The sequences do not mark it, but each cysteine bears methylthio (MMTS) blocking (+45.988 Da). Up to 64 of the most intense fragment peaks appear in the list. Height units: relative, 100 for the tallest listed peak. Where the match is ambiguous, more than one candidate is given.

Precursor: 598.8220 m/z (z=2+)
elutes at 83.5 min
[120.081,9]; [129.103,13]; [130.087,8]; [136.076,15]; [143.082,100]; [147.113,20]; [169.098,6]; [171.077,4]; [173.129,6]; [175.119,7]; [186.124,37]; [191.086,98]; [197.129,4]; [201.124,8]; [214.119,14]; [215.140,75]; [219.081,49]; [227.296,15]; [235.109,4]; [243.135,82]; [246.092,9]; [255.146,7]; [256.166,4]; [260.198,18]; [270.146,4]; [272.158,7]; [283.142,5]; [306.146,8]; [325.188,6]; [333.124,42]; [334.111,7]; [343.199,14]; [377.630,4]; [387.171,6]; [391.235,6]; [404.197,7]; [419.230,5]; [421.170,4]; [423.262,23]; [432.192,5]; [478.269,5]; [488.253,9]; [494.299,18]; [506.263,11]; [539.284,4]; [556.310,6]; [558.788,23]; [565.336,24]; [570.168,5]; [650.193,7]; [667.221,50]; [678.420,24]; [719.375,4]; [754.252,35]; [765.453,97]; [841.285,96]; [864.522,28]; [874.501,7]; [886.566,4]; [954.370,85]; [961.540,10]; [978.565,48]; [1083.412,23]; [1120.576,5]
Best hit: SMNVSLAAYLK (confident)
Mods: none; Theoretical neutral mass: 1195.6271 Da; Error: +2.0 ppm; Explained intensity: 41%; Bonds covered: 9 of 10; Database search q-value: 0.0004; Neutral mass: 1195.629 Da; Residues whose order the peaks leave open: S1-M2
Assigned peaks:
- 191.086: a2
- 765.453: y7
- 219.081: b2
- 978.565: y9
- 333.124: b3
- 864.522: y8
- 678.420: y6
- 565.336: y5
- 423.262: y3
- 147.113: y1
- 494.299: y4
- 260.198: y2
- 136.076: immonium Y
- 343.199: int SLAA
- 129.103: y1-H2O
- 961.540: y9-NH3
- 306.146: int AAY
- 130.087: y1-NH3
- 404.197: a4
- 419.230: int LAAY
- 432.192: b4
- 256.166: int LAA

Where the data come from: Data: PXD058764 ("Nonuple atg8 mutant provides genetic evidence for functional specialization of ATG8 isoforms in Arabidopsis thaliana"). Source organism: Arabidopsis thaliana. The sample: strain: Col-0; material: seedlings, 7-day-old; extract: streptavidin pull-down of biotinylated proteins, on-bead trypsin digest. Cleavage enzyme: trypsin. Run on Orbitrap Exploris 480, fragmented with HCD.